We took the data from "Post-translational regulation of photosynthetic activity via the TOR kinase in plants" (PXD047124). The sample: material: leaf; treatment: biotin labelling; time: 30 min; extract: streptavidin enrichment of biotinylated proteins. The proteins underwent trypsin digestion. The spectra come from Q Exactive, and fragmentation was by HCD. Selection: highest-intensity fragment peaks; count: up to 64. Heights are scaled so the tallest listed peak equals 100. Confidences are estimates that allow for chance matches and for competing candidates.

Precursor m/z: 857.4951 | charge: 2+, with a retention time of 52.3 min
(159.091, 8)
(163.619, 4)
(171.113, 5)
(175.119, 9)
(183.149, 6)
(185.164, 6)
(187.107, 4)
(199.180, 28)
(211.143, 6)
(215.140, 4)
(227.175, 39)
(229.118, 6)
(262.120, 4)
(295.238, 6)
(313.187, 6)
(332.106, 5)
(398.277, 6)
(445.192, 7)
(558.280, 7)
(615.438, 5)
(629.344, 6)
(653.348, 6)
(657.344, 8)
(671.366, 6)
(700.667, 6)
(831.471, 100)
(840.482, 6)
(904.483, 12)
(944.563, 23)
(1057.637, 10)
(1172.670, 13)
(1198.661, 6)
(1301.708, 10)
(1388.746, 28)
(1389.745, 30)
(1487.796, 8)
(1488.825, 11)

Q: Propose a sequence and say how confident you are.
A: LLVSEDLLPFGELLR (very strong, 99%)

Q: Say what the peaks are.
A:
175.119	y1
831.471	y7
944.563	y8
1057.637	y9
1172.670	y10
1301.708	y11
1388.746	y12
1487.796	y13
227.175	b2
657.344	b6
199.180	a2
183.149	int LP-28
187.107	int VS
211.143	int LP
229.118	int DL
332.106	int SED
445.192	int SEDL
1389.745	y12 iso1

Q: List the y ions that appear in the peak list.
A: y1, y7, y8, y9, y10, y11, y12 and y13.

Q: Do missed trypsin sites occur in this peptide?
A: No, none.

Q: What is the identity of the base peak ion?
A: m/z 831.471 is assigned as y7, that is, the last 7 residues (PFGELLR), charge 1+.